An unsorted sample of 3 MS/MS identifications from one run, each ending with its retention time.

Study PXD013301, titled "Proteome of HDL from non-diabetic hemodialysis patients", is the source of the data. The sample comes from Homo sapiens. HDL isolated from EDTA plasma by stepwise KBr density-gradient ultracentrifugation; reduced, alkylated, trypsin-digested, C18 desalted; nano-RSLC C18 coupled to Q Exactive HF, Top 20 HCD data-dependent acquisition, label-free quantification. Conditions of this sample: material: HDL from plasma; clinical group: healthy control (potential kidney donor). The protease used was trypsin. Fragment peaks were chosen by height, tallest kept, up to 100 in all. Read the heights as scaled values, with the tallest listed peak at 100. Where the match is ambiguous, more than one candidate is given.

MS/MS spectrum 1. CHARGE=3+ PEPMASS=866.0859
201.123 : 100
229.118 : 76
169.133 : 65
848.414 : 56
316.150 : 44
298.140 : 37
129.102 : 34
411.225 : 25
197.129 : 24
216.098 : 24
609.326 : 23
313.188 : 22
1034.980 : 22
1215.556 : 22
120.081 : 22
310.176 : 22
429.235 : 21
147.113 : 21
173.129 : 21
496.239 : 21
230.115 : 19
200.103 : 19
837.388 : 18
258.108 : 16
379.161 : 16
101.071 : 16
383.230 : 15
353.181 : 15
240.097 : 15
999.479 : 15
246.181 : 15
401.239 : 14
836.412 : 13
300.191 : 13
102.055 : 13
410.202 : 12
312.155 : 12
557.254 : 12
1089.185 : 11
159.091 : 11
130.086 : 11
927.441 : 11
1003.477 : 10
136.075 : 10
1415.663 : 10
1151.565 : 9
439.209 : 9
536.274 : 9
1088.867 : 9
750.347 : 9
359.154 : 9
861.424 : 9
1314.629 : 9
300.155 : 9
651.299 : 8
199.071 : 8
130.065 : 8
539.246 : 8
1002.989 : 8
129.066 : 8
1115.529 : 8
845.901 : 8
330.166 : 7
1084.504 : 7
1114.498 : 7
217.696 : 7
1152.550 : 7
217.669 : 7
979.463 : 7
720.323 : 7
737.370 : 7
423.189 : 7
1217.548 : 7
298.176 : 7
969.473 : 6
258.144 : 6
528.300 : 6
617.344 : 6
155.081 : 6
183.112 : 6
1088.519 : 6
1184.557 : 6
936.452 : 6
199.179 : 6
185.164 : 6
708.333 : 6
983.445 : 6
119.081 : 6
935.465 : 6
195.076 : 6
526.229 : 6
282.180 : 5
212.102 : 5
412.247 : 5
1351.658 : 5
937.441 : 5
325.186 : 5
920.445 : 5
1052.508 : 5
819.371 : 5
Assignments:
y1: 147.113
y3: 423.189
y3 2+: 212.102
y4: 536.274
y5: 651.299
y7: 836.412
y8: 999.479
y9: 1114.498
y10: 1215.556
y11: 1314.629
y12: 1415.663
y12 2+: 708.333
y14 2+: 845.901
y15 2+: 927.441
y17 2+: 1034.980
y18 2+: 1084.504
y20 2+: 1184.557
b2: 229.118
b3: 316.150
b4: 429.235
b5: 528.300
y1-H2O: 129.102
y1-NH3: 130.086
y2-H2O: 258.144
y7-NH3 2+: 410.202
y14-NH3 2+: 837.388
y18-CH4SO 2+: 1052.508
b3-H2O: 298.140
b4-H2O: 411.225
b20-NH3 2+: 1152.550
a2: 201.123
a4: 401.239
int SQ: 216.098
int QT: 230.115
int SLV-H2O: 282.180
int SLV: 300.191
int ESL-H2O: 312.155
int ESL: 330.166
int SQY: 379.161
int SQYF: 526.229
immonium Q: 101.071
immonium E: 102.055
immonium F: 120.081
immonium Y: 136.075
Plausible peptides:
1. VESLVSQYFQTVTDYGKDLM[+15.9949]EK	very strong, 99%
RT: 45.6 min

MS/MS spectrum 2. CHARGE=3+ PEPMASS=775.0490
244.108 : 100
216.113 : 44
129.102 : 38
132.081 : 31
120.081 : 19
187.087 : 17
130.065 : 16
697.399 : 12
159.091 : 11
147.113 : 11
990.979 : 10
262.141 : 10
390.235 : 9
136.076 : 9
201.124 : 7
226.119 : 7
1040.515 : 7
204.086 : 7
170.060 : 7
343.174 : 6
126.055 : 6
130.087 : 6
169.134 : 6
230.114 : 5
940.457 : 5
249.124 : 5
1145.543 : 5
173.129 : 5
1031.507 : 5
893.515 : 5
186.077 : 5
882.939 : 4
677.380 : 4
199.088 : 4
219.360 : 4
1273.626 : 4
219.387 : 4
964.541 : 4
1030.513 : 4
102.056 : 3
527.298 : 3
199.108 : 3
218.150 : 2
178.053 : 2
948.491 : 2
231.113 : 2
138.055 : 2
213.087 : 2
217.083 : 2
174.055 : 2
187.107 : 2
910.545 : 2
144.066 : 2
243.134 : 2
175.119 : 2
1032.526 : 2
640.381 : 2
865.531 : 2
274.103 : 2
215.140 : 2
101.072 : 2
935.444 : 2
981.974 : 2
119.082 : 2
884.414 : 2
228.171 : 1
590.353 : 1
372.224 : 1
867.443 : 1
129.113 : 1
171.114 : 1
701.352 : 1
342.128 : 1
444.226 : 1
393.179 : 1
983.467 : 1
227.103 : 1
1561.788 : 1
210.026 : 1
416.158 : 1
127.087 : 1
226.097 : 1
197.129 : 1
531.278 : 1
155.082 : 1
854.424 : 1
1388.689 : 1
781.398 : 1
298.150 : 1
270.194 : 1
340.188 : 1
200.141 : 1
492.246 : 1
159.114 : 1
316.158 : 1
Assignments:
y1: 147.113
y2: 262.141
y3: 390.235
y5: 590.353
y6: 677.380
y7: 867.443
y8: 1030.513
y9: 1145.543
y10: 1273.626
y14 2+: 854.424
y15 2+: 882.939
y16 2+: 940.457
y17 2+: 990.979
y18 2+: 1040.515
b2: 244.108
b3: 343.174
b4: 444.226
b18 2+: 1031.507
y1-H2O: 129.102
y1-NH3: 130.087
y3-H2O: 372.224
y3-NH3 2+: 187.107
y17-H2O 2+: 981.974
b2-H2O: 226.097
a2: 216.113
int VT-CO: 173.129
int VT: 201.124
int TD: 217.083
int VK: 228.171
int TDG: 274.103
immonium F: 120.081
immonium Y: 136.076
immonium W: 159.091
Plausible peptides:
1. GWVTDGFSSLKDYW[+3.9949]STVKDK	strong, 90%
RT: 40.3 min

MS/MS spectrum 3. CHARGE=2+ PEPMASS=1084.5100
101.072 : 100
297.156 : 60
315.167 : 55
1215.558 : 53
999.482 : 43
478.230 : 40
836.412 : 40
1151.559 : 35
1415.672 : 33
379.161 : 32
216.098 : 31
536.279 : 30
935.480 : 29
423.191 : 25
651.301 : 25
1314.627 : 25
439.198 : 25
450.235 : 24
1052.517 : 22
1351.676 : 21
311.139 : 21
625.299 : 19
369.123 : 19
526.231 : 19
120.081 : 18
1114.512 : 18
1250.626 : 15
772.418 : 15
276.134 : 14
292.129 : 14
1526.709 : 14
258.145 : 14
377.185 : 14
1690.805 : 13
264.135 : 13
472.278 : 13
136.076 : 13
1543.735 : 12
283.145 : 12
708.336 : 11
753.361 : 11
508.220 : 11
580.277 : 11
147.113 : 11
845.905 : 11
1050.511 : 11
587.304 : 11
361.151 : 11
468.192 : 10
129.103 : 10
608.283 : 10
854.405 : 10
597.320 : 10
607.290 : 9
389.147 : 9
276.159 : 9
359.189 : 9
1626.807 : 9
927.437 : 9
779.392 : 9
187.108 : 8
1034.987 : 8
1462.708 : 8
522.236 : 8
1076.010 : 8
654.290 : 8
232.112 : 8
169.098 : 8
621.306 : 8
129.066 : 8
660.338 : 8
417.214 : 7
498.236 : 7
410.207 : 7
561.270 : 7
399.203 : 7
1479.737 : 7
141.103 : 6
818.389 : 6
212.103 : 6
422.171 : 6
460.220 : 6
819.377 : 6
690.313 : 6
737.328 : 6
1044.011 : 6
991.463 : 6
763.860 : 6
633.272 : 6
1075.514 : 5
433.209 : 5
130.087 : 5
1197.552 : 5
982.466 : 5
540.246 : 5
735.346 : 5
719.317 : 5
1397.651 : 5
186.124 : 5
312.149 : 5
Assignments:
y1: 147.113
y2: 276.159
y3: 423.191
y4: 536.279
y5: 651.301
y6: 779.392
y7: 836.412
y8: 999.482
y9: 1114.512
y10: 1215.558
y10 2+: 608.283
y11: 1314.627
y12: 1415.672
y12 2+: 708.336
y13: 1543.735
y14: 1690.805
y14 2+: 845.905
y15 2+: 927.437
y16 2+: 991.463
y17 2+: 1034.987
b2: 187.108
b3: 315.167
b4: 478.230
b5: 625.299
b6: 753.361
b7: 854.405
y1-H2O: 129.103
y1-NH3: 130.087
y2-H2O: 258.145
y4-CH4SO: 472.278
y5-CH4SO: 587.304
y7-CH4SO: 772.418
y8-CH4SO: 935.480
y8-NH3: 982.466
y9-CH4SO: 1050.511
y10-CH4SO: 1151.559
y10-H2O: 1197.552
y11-CH4SO: 1250.626
y12-CH4SO: 1351.676
y13-CH4SO: 1479.737
y13-NH3: 1526.709
y13-NH3 2+: 763.860
y14-CH4SO: 1626.807
b2-H2O: 169.098
b3-H2O: 297.156
b4-H2O: 460.220
b5-H2O: 607.290
b6-H2O: 735.346
a4: 450.235
precursor-CH4SO 2+: 1052.517
precursor-H2O 2+: 1075.514
precursor-NH3 2+: 1076.010
int GK: 186.124
int SQ: 216.098
int QY-CO: 264.135
int FQ: 276.134
int YF-CO: 283.145
int QY: 292.129
int YF: 311.139
int SQY-H2O: 361.151
int FQT: 377.185
int SQY: 379.161
int QYF: 439.198
int SQYF: 526.231
int YFQT: 540.246
immonium Q: 101.072
immonium F: 120.081
immonium Y: 136.076
Plausible peptides:
1. VSQYFQTVTDYGKDLM[+15.9949]EK	very strong, 99%
RT: 51.4 min